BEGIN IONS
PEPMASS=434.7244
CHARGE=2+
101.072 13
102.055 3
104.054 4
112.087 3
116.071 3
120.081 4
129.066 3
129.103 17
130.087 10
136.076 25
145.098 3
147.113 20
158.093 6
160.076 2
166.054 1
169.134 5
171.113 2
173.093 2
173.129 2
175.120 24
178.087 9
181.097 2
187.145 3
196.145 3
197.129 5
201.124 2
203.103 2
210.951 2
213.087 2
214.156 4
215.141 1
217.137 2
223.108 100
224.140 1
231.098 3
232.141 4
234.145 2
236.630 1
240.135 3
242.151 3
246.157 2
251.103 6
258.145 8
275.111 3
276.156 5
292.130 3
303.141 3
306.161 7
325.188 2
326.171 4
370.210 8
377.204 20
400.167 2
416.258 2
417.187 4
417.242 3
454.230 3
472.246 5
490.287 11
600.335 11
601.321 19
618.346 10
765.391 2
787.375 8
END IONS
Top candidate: SYQITEK, probability 99%
Chemical formula: C38H61N9O14 | Precursor error: +0.5 ppm | Share of listed intensity explained: 67% | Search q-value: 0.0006 | Neutral mass: 867.434 Da
Matched peaks: y1 (147.113), y2 (276.156), y3 (377.204), y4 (490.287), y5 (618.346), b2 (251.103), y1-H2O (129.103), y1-NH3 (130.087), y2-H2O (258.145), y5-H2O (600.335), y5-NH3 (601.321), a2 (223.108), internal IT-CO (187.145), internal IT-H2O (197.129), internal TE-CO (203.103), internal TE-H2O (213.087), internal QI-CO (214.156), internal IT (215.141), internal TE (231.098), internal QI (242.151), internal YQ (292.130), imm(Q) (101.072), imm(E) (102.055), imm(Y) (136.076)

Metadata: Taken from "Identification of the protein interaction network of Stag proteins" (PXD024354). The biological material was derived from Homo sapiens. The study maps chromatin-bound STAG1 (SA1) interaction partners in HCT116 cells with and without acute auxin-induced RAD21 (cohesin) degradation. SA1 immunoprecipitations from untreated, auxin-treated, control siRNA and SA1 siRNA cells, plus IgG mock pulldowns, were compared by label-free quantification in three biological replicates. Sample conditions: strain: HCT116 RAD21-mAID-mClover OsTIR1; material: chromatin-bound protein immunoprecipitate. Cleaved with trypsin. Instrument = Q Exactive. Charge deconvolution was applied to those fragments whose charge was readable.